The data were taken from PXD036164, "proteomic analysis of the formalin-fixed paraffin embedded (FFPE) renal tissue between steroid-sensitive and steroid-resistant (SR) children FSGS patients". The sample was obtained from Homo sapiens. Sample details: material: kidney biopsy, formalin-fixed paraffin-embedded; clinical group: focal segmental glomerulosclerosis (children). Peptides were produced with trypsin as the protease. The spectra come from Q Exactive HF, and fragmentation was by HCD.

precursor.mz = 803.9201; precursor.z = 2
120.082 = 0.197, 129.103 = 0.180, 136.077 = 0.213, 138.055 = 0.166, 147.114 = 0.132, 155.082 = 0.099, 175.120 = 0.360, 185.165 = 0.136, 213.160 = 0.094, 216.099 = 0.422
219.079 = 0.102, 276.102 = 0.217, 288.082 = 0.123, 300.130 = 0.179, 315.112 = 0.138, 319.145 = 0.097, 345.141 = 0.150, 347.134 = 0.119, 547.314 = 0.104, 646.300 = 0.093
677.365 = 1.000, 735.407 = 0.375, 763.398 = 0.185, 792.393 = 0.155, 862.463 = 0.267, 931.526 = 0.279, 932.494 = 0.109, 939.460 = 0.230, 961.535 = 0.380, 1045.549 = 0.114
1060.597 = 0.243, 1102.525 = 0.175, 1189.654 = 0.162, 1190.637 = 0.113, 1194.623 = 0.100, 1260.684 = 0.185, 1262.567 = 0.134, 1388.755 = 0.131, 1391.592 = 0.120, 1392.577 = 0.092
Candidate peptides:
* AM[Oxidation]GAAQ[Deamidated]VVVTDLSATR 99%
Precursor error: +13.9 ppm; Explained intensity: 34%; Cleavages seen: 10 of 15; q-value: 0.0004; Species: Homo sapiens; Neutral mass: 1605.826 Da; Order not shown by the fragments: A1-M2, T10-D11, L12-T15
Peaks accounted for:
961.535 → y(9)
175.120 → y(1)
862.463 → y(8)
1060.597 → y(10)
276.102 → b(3)
1260.684 → y(12)
763.398 → y(7)
1189.654 → y(11)
1388.755 → y(14)
347.134 → b(4)
547.314 → y(5)
219.079 → b(2)
155.082 → b(2)-64
319.145 → a(4)